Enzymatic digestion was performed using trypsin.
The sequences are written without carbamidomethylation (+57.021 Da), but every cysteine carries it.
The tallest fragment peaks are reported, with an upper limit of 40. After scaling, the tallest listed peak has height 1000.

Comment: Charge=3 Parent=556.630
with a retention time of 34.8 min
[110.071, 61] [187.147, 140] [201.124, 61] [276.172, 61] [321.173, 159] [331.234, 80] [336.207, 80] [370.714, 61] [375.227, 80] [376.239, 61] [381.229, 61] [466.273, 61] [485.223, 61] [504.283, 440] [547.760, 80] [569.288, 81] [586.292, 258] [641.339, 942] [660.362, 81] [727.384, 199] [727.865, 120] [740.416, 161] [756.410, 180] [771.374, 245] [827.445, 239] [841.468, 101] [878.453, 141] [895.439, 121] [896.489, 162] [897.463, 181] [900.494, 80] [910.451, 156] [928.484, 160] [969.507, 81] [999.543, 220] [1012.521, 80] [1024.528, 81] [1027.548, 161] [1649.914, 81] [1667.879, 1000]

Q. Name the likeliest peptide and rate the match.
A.
#1 SLRNDIGATVHELSR [99%]

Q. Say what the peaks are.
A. Imm-H (110.071), b2 (201.124), y5^2 (321.173), y4 (504.283), b5 (586.292), y5 (641.339), y6 (740.416), b7 (756.410), b8 (827.445), y7 (841.468), a9 (900.494), b9 (928.484), y9 (969.507), b10 (1027.548), parent (1667.879)

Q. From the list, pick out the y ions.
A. y4, y5, y6, y7 and y9.

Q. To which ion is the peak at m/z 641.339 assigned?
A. The m/z 641.339 peak is y5, meaning the last 5 residues (HELSR), charge 1+.

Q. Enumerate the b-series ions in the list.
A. b2, b5, b7, b8, b9 and b10.